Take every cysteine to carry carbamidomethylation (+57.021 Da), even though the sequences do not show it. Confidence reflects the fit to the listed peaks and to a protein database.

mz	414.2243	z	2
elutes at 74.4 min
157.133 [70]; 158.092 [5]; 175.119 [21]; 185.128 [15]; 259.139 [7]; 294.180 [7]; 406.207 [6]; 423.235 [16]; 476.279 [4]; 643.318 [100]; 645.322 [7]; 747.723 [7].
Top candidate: AIGYFTR 0.80
Precursor neutral mass: 826.434 Da
Fragment matches: a2 157.13, y1-NH3 158.09, y1 175.12, b2 185.13, y2-NH3 259.14, y3-NH3 406.21, y3 423.24, y5 643.32

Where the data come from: Sample details: organism: Synechococcus sp; material: cells; medium: Aquil synthetic seawater. The enzyme used for digestion was trypsin. The measurements were made on Q Exactive.